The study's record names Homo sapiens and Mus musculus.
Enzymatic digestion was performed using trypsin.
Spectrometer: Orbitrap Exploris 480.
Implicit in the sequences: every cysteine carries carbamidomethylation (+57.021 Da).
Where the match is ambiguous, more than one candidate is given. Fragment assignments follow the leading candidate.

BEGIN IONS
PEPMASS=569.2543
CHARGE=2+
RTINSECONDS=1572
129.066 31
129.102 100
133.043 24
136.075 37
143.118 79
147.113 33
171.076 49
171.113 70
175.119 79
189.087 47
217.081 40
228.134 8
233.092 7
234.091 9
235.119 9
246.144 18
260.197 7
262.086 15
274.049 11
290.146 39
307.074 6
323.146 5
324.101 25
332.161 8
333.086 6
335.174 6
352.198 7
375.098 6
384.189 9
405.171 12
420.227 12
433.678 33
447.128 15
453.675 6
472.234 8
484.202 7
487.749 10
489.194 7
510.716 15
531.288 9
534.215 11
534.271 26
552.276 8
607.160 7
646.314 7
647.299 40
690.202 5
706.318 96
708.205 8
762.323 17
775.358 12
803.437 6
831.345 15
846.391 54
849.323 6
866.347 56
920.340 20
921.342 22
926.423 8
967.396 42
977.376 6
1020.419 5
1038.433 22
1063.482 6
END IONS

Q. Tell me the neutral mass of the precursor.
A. With 1.00728 as the proton mass, (m/z − 1.00728) × 2 = 1136.494 Da.

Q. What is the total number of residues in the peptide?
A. Number of residues: 10.

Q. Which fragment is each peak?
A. 147.113 (y(1)), 260.197 (y(2)), 420.227 (y(3)), 534.271 (y(4)), 706.318 (y(6)), 866.347 (y(7)), 433.678 (y(7)++), 967.396 (y(8)), 484.202 (y(8)++), 1038.433 (y(9)), 171.113 (b(2)), 129.102 (y(1)-H2O), 849.323 (y(7)-NH3), 1020.419 (y(9)-H2O), 510.716 (y(9)-H2O++), 143.118 (a(2)), 333.086 (internal-CGD), 447.128 (internal-CGDN), 133.043 (immonium C(cam))

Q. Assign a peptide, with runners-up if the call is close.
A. VATCGDNCIK
Assignment confidence: secure, 99%

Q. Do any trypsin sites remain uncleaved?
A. No missed cleavages.

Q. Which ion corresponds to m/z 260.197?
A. You are looking at y(2) at m/z 260.197, which corresponds to the last 2 residues (IK), charge 1+.

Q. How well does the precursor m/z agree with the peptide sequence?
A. The m/z calculates to 569.2550, so the error is -1.2 ppm.

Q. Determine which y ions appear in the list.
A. y1, y2, y3, y4, y6, y7, y8 and y9.